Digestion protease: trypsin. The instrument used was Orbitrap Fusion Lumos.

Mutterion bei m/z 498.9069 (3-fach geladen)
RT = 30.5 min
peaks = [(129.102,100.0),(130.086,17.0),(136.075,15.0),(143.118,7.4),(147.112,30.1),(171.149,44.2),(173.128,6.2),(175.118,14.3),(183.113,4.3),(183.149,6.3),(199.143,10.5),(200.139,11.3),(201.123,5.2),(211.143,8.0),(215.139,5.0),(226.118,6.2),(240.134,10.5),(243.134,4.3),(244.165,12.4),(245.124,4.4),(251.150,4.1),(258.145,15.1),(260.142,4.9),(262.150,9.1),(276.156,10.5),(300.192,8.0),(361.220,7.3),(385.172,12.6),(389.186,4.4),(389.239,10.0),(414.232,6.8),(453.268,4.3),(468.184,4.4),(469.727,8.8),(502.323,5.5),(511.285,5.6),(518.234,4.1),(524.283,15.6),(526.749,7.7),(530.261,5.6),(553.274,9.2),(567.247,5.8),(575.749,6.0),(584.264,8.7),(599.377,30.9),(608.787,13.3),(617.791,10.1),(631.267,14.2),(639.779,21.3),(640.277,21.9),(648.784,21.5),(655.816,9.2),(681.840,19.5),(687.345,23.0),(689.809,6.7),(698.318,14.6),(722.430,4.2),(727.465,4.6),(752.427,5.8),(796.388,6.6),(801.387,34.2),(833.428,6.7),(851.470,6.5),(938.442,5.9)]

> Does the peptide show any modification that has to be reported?
No, nothing to report.

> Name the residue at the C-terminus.
Arginine (R)

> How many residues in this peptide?
12 amino acid residues.

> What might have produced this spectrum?
VVEDNHNYYVSR (0.99)

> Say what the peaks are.
175.12,y1
262.15,y2
361.22,y3
524.28,y4
687.35,y5
801.39,y6
938.44,y7
469.73,y7²⁺
526.75,y8²⁺
584.26,y9²⁺
648.78,y10²⁺
698.32,y11²⁺
199.14,b2
245.12,y2-NH3
518.23,y8-NH3²⁺
575.75,y9-NH3²⁺
639.78,y10-H2O²⁺
640.28,y10-NH3²⁺
689.81,y11-NH3²⁺
171.15,a2
300.19,a3
136.08,immonium Y